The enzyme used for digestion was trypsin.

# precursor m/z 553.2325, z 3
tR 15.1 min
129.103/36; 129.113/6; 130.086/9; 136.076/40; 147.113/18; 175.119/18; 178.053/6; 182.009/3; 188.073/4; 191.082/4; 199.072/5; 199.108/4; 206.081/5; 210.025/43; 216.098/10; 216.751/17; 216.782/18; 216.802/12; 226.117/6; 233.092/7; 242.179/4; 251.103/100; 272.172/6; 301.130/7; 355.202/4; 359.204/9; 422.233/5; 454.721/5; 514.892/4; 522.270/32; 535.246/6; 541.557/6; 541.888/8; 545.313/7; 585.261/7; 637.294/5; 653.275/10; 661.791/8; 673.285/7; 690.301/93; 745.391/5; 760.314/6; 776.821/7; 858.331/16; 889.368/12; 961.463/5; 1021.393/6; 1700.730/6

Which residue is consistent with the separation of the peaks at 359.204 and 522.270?
Spacing 163.066 -> tyrosine (Y), residue mass 163.063.

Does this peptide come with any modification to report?
Yes, specifically oxidation on H4.

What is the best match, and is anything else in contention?
DYGH[+15.9949]SSSRDDYPSR (0.90)

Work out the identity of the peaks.
y1 (175.119); y3 (359.204); y4 (522.270); y5 (637.294); y10^2 (585.261); y11^2 (661.791); y12^2 (690.301); y13^3 (514.892); b9 (1021.393); y11-17^2 (653.275); a2 (251.103); imm. R (129.113); imm. Y (136.076)